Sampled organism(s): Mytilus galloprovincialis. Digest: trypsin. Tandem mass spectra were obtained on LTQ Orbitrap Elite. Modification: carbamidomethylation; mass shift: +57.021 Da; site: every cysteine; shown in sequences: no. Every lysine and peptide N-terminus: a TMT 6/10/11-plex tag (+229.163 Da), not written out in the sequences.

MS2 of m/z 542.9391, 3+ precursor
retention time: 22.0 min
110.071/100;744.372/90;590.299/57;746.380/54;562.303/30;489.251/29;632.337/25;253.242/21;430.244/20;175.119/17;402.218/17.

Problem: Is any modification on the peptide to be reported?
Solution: None to report.

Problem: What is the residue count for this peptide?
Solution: 14 residues.

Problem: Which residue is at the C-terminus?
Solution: Arginine, written R.

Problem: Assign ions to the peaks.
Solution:
- y(1) +R, 175.119
- y(4) +PSA, 430.244
- y(6) +TT, 632.337
- y(7) +N, 746.380
- b(2) +GD, 402.218
- b(3) +S, 489.251
- b(4) +T, 590.299
- b(6) +PG, 744.372
- a(4), 562.303
- H immonium, 110.071

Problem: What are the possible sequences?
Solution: {"GDSTPGHNTTPSAR": "99%"}

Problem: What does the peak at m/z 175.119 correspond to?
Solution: Identity of m/z 175.119: y(1) - the last residue (R), charge 1+.